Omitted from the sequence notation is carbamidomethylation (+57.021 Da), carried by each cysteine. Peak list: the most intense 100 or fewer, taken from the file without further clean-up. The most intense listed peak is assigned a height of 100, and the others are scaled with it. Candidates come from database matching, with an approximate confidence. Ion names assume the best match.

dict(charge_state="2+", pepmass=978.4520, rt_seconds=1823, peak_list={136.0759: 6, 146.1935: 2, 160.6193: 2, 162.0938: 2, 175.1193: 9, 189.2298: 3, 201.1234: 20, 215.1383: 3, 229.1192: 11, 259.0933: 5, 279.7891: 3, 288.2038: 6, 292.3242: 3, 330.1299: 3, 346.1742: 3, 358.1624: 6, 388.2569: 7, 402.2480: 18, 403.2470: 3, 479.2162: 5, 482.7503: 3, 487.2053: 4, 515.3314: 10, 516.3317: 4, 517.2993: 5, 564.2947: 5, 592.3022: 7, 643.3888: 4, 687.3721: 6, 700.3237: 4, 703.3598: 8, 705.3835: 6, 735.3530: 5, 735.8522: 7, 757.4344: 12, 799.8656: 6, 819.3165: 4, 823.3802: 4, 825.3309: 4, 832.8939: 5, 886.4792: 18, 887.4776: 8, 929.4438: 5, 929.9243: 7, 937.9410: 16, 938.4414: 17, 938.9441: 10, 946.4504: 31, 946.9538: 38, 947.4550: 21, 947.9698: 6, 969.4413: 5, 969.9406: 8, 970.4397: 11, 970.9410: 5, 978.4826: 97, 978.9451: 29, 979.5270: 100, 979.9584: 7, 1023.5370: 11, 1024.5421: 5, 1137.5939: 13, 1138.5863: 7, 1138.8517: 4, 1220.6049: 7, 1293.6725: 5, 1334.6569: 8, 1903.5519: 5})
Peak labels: 175.1193 (y1 +R) | 288.2038 (y2 +L) | 402.2480 (y4 +GG) | 515.3314 (y5 +L) | 643.3888 (y6 +Q) | 757.4344 (y7 +N) | 886.4792 (y8 +E) | 1023.5370 (y9 +H) | 735.3530 (y13++) | 229.1192 (b2 +DL) | 358.1624 (b3 +E) | 487.2053 (b4 +E) | 819.3165 (b7 +ANM[Oxidation]) | 1334.6569 (y12-CH4SO) | 201.1234 (a2) | 946.4504 (p-CH4SO++) | 969.4413 (p-H2O++) | 969.9406 (p-NH3++) | 259.0933 (internal EE) | 330.1299 (internal EEA) | 516.3317 (y5 isotope) | 735.8522 (y13++ isotope) | 887.4776 (y8 isotope) | 946.9538 (p-CH4SO++ isotope) | 947.4550 (p-CH4SO++ 2nd isotope) | 970.4397 (p-NH3++ isotope) | 970.9410 (p-NH3++ 2nd isotope) | 1024.5421 (y9 isotope)
Potential peptides:
#1 DLEEANM[Oxidation]NHENQLGGLR (very strong)
Calculated mass: 1954.8803 Da | Precursor error: +4.7 ppm | Bond coverage: 12 of 16 | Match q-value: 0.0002 | Neutral mass: 1954.889 Da

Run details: Proteins were proteolysed with trypsin. The peptide ions were fragmented by HCD.